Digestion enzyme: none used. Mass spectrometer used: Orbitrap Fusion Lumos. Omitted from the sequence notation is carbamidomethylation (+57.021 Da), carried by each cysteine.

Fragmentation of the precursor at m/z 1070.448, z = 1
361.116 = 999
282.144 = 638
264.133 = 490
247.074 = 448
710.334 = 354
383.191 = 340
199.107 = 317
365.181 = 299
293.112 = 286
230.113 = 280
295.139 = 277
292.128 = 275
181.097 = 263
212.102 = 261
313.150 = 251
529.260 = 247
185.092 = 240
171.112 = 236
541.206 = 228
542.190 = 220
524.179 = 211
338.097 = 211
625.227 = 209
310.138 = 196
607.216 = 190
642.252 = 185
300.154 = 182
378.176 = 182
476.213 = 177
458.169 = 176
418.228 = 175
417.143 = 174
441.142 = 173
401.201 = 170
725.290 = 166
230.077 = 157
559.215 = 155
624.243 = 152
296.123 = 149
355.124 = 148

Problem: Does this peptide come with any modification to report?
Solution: No modification to report.

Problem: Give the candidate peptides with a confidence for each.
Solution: MDNPTTTQY
ID confidence: almost certain, 99%

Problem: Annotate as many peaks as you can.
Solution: 310.138: y2, 710.334: y6, 247.074: b2, 361.116: b3, 458.169: b4, 559.215: b5, 292.128: y2-H2O, 441.142: b4-NH3, 541.206: b5-H2O, 542.190: b5-NH3, 642.252: b6-H2O, 282.144: internal-PTT-H2O, 295.139: internal-NPT-H2O, 300.154: internal-PTT, 313.150: internal-NPT, 401.201: internal-PTTT, 529.260: internal-PTTTQ

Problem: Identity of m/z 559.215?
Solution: The annotation at m/z 559.215 is b5, which stands for the first 5 residues (MDNPT), charge 1+.

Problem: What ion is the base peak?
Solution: m/z 361.116, ion b3, the first 3 residues (MDN), charge 1+.

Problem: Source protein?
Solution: Dynein light chain roadblock-type 1 (DYNLRB1, Q9NP97, Homo sapiens), residues 34 to 42.